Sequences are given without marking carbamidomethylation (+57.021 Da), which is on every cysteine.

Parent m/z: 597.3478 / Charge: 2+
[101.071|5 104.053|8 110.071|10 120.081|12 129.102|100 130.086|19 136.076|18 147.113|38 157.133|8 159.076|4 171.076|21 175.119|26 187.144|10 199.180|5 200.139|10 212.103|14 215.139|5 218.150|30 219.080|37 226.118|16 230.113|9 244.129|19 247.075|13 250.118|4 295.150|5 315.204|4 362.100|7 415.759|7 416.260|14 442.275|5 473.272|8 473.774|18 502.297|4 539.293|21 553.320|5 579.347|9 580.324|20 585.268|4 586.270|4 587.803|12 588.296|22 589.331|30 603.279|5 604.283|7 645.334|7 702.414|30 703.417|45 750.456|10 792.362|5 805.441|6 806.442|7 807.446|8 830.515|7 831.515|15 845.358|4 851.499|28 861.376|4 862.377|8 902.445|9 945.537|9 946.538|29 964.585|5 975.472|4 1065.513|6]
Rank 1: ASAITSGAFIKK, 99%
Chemical formula: C54H92N14O16
Error: -0.4 ppm
Backbone bonds with an ion: 6 of 11
Order taken from the database: A1-S2, S6-G7, A8-K11
Peak annotations: 120.081 is imm F, 129.102 is y1-H2O+, 130.086 is y1-NH3+, 147.113 is y1+, 159.076 is b2+, 212.103 is b3-H2O+, 230.113 is b3+, 553.320 is y11-NH3++, 588.296 is b7+, 750.456 is y7+, 851.499 is y8+, 964.585 is y9+
Likely also present: DMDKLSNGLAK [z=2] - 218.150 is y2+, 247.075 is b2+, 362.100 is b3+, 502.297 is y5+, 589.331 is y6+, 603.279 is b5+, 702.414 is y7+, 830.515 is y8+, 861.376 is b8+, 945.537 is y9+

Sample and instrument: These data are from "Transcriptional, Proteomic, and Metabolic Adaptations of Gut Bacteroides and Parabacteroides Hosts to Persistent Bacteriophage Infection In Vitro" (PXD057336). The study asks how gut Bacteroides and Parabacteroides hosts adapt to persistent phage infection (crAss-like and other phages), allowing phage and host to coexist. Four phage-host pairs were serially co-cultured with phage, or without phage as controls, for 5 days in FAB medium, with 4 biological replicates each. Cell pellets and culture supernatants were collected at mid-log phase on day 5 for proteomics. Protease: trypsin. How were the spectra acquired? On Orbitrap Exploris 480, using HCD.